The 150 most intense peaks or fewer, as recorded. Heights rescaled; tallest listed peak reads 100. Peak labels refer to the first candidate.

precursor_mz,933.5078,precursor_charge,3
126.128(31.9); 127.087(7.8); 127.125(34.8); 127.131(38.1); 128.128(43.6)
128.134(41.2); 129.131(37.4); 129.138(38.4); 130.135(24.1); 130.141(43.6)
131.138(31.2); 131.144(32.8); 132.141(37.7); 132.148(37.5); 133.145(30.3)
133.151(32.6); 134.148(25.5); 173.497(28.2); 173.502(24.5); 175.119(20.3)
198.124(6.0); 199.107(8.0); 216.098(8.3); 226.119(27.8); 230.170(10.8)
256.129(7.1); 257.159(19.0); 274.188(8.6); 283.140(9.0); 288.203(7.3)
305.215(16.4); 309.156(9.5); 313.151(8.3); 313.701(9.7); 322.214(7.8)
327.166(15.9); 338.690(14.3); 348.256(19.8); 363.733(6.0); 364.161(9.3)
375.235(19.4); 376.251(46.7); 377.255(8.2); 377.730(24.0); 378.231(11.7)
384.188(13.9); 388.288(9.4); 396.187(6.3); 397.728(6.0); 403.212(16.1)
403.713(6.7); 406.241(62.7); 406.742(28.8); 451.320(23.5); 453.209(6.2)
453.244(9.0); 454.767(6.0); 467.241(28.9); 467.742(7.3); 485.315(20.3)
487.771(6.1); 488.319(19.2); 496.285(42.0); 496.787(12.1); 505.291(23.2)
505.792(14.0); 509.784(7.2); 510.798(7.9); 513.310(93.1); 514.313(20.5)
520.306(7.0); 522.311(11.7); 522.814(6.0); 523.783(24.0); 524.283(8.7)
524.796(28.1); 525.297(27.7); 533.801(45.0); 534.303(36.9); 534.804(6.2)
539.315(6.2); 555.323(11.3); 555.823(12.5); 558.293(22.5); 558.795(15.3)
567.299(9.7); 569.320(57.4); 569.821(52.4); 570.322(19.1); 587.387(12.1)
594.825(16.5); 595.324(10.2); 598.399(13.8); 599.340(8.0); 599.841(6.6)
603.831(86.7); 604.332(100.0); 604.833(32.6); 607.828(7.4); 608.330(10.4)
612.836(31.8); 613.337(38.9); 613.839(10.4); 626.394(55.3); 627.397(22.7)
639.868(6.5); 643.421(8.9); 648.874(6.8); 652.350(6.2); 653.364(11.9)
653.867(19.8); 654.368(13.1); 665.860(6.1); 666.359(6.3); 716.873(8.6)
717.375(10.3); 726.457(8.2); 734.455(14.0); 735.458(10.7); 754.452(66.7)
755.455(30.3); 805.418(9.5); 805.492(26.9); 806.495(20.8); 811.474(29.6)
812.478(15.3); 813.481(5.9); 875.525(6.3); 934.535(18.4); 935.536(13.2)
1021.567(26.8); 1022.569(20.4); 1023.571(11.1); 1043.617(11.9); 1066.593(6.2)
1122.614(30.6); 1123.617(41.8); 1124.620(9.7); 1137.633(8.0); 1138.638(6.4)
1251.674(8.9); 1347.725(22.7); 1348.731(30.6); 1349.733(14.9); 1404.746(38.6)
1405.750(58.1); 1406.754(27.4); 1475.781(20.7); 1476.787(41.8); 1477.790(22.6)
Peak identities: 126.13 tag reporter | 127.13 tag reporter | 127.13 tag reporter | 128.13 tag reporter | 128.13 tag reporter | 129.13 tag reporter | 129.14 tag reporter | 130.14 tag reporter | 130.14 tag reporter | 131.14 tag reporter | 131.14 tag reporter | 132.14 tag reporter | 132.15 tag reporter | 133.15 tag reporter | 133.15 tag reporter | 134.15 tag reporter | 175.12 y1+ | 198.12 PQ-CO internal | 199.11 PT internal | 216.10 GAS internal | 226.12 PQ internal | 256.13 GPT internal | 257.16 b2++ | 274.19 y2+ | 283.14 QGP internal | 305.22 whole tag | 309.16 PQT-H2O internal | 313.15 GPTG internal | 313.70 b3++ | 327.17 PQT internal | 348.26 a1+ | 375.24 y3+ | 376.25 b1+ | 377.26 b1+ isotope | 377.73 b4++ | 378.23 b4++ isotope | 384.19 QGPT internal | 397.73 b5-NH3++ | 406.24 b5++ | 406.74 b5++ isotope | 454.77 b6++ | 485.32 a2+ | 488.32 y4+ | 496.29 b7-H2O++ | 496.79 b7-H2O++ isotope | 505.29 b7++ | 505.79 b7++ isotope | 513.31 b2+ | 514.31 b2+ isotope | 524.80 b8-H2O++ | 525.30 b8-H2O++ isotope | 533.80 b8++ | 534.30 b8++ isotope | 534.80 b8++ 2nd isotope | 569.32 b9++ | 569.82 b9++ isotope | 570.32 b9++ 2nd isotope | 587.39 y5+ | 598.40 a3+ | 603.83 b10-H2O++ | 604.33 b10-H2O++ isotope | 604.83 b10-H2O++ 2nd isotope | 612.84 b10++ | 613.34 b10++ isotope | 613.84 b10++ 2nd isotope | 626.39 b3+ | 627.40 b3+ isotope | 653.36 b11-H2O++ | 726.46 a4+ | 734.46 y6+ | 735.46 y6+ isotope | 754.45 b4+ | 755.46 b4+ isotope | 805.49 y7+ | 806.50 y7+ isotope | 811.47 b5+ | 812.48 b5+ isotope | 813.48 b5+ 2nd isotope | 1021.57 y9+ | 1022.57 y9+ isotope | 1023.57 y9+ 2nd isotope | 1066.59 b8+ | 1122.61 y10+ | 1123.62 y10+ isotope | 1124.62 y10+ 2nd isotope | 1137.63 b9+ | 1138.64 b9+ isotope | 1347.73 y12+ | 1348.73 y12+ isotope | 1349.73 y12+ 2nd isotope | 1404.75 y13+ | 1405.75 y13+ isotope | 1406.75 y13+ 2nd isotope | 1475.78 y14+
Candidate sequences:
- (+304.21)-AHLQGPTGASVAGPQTSEAFVITVR: almost certain
Chemical formula: C117[13C]7H201N33[15N]2O38
Theoretical neutral mass: 2797.5047 Da
Mass error: -1.1 ppm
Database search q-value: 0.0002
Observed mass: 2797.502 Da
Residues whose order the peaks leave open: P14-Q15, S17-E18

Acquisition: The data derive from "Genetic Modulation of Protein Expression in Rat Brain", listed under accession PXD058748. Sample origin: Rattus norvegicus. Sample conditions: material: whole brain. The peptides result from digestion with trypsin. Data were collected with HCD fragmentation on Orbitrap Fusion.